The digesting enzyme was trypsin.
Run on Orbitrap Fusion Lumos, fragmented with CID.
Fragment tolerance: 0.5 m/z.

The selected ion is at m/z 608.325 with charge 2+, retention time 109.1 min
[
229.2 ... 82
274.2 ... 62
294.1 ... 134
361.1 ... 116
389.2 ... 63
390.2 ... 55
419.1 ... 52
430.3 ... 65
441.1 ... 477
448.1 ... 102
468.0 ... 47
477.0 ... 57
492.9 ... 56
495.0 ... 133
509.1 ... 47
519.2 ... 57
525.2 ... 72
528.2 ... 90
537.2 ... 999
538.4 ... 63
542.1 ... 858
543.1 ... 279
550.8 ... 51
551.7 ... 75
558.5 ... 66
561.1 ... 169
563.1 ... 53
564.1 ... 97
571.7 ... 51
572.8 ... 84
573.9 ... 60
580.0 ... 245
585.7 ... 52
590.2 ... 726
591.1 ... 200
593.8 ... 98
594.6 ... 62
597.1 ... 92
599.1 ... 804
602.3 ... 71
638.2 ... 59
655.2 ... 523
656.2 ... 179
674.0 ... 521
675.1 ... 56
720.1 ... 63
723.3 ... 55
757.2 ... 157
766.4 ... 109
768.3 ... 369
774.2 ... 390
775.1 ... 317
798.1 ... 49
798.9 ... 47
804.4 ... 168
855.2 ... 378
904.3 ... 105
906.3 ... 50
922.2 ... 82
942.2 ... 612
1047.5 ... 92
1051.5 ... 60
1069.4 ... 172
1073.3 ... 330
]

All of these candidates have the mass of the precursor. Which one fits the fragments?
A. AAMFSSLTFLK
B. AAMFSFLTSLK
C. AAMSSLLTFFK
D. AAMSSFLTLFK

Answer: C
Count of matched b and y ions: 6 for A, 10 for B, 18 for C and 12 for D.

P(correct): 0.99
Peak annotations: 294.1 [y2], 441.1 [y3], 542.1 [y4], 655.2 [y5], 768.3 [y6], 855.2 [y7], 942.2 [y8], 1073.3 [y9], 537.2 [y9 2+], 572.8 [y10 2+], 361.1 [b4], 448.1 [b5], 561.1 [b6], 674.0 [b7], 922.2 [b9], 1069.4 [b10], 525.2 [y4-NH3], 638.2 [y5-NH3], 528.2 [y9-H2O 2+], 757.2 [b8-H2O], 904.3 [b9-H2O], 1051.5 [b10-H2O], 599.1 [prec-H2O 2+], 675.1 [b7 isotope]